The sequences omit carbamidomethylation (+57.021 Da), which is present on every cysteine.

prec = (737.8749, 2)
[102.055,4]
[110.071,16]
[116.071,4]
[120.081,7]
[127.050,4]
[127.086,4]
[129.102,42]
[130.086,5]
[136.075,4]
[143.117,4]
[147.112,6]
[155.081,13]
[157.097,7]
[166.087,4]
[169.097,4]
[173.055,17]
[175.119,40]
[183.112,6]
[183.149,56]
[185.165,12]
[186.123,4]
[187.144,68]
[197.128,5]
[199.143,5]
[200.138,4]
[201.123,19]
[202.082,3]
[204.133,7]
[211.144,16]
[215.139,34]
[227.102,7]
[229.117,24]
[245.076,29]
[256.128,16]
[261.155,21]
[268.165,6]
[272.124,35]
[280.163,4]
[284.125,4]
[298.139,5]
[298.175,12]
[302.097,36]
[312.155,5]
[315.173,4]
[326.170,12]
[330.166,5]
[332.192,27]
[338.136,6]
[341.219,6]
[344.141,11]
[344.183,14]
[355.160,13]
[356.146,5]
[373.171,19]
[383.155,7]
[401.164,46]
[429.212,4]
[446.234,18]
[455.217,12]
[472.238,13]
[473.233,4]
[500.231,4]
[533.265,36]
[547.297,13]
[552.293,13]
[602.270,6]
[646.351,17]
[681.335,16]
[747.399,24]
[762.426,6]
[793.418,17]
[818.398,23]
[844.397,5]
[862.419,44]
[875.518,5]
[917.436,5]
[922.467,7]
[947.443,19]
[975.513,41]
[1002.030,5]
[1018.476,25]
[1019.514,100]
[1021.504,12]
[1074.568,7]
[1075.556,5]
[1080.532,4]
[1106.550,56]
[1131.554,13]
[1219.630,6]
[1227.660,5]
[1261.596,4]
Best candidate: TLELAEHEFMVR
Match confidence: 99%
Mass error: +4.5 ppm
Share of listed intensity explained: 22%
Bond coverage: 8 of 11
Annotated peaks: y1 at 175.119, y4 at 552.293, y5 at 681.335, y6 at 818.398, y7 at 947.443, y8 at 1018.476, y9 at 1131.554, b2 at 215.139, b3 at 344.183, b2-H2O at 197.128, b3-H2O at 326.170, a2 at 187.144, Imm-E at 102.055, Imm-H at 110.071, Imm-F at 120.081

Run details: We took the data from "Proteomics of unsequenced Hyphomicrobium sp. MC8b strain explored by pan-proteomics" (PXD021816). Species of origin: Hyphomicrobium sp. MC8b. Digestion of the proteins employed trypsin. The instrument used was Q Exactive HF.